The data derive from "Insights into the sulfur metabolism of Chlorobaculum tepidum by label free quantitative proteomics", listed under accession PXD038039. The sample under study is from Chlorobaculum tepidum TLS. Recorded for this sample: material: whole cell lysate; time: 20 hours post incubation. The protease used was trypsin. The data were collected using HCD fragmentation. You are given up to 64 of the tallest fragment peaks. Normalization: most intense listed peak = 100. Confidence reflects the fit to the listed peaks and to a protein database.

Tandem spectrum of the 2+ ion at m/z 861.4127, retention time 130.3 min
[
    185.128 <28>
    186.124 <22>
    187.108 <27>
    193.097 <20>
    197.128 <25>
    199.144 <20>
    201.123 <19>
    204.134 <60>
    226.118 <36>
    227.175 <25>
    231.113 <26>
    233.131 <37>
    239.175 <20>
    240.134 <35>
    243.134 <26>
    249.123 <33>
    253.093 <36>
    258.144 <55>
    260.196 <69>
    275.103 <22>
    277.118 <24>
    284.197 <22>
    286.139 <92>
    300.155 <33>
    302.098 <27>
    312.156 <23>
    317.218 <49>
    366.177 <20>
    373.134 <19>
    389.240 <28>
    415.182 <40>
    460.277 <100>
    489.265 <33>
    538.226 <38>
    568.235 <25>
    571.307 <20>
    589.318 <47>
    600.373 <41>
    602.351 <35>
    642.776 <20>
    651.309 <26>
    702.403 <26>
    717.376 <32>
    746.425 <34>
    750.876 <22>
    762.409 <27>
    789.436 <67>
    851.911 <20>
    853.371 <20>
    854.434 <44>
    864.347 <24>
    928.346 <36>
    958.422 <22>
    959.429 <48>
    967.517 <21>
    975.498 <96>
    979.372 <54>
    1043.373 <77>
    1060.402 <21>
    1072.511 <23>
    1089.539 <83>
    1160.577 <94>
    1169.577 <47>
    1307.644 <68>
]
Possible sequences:
1. DGIEFANGESIEAELK, 0.99
Mods: none
Elemental formula: C74H116N18O29
Mass error: -2.7 ppm
Explained intensity: 39%
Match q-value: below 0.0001
Protein match: Sulfide-quinone reductase, putative (CT0876, Q8KE17)
Location: 255-270
Protein's organism: Chlorobaculum tepidum
Measured neutral mass: 1720.811 Da
Peak labels:
[
    185.128 <28> [none]
    186.124 <22> [none]
    187.108 <27> [none]
    193.097 <20> [none]
    197.128 <25> [none]
    199.144 <20> [none]
    201.123 <19> [none]
    204.134 <60> [none]
    226.118 <36> [none]
    227.175 <25> [none]
    231.113 <26> [none]
    233.131 <37> [none]
    239.175 <20> [none]
    240.134 <35> [none]
    243.134 <26> [none]
    249.123 <33> [none]
    253.093 <36> [none]
    258.144 <55> [a3]
    260.196 <69> [y2]
    275.103 <22> [none]
    277.118 <24> [none]
    284.197 <22> [none]
    286.139 <92> [b3]
    300.155 <33> [internal GIE]
    302.098 <27> [none]
    312.156 <23> [none]
    317.218 <49> [none]
    366.177 <20> [none]
    373.134 <19> [none]
    389.240 <28> [y3]
    415.182 <40> [b4]
    460.277 <100> [y4]
    489.265 <33> [none]
    538.226 <38> [none]
    568.235 <25> [none]
    571.307 <20> [y5-H2O]
    589.318 <47> [y5]
    600.373 <41> [none]
    602.351 <35> [none]
    642.776 <20> [none]
    651.309 <26> [none]
    702.403 <26> [y6]
    717.376 <32> [none]
    746.425 <34> [none]
    750.876 <22> [none]
    762.409 <27> [none]
    789.436 <67> [y7]
    851.911 <20> [none]
    853.371 <20> [none]
    854.434 <44> [none]
    864.347 <24> [none]
    928.346 <36> [none]
    958.422 <22> [none]
    959.429 <48> [none]
    967.517 <21> [none]
    975.498 <96> [y9]
    979.372 <54> [none]
    1043.373 <77> [none]
    1060.402 <21> [none]
    1072.511 <23> [y10-NH3]
    1089.539 <83> [y10]
    1160.577 <94> [y11]
    1169.577 <47> [none]
    1307.644 <68> [y12]
]
Probably co-isolated: M[Oxidation]IDHGENDDKIIAVAADDM[Oxidation]SVSDIHDIGDLGK (4+), giving 204.134 (y2), 317.218 (y3), 489.265 (y5), 602.351 (y6), 717.376 (y7), 854.434 (y8), 928.346 (b8), 967.517 (y9), 1043.373 (b9), 1169.577 (y11)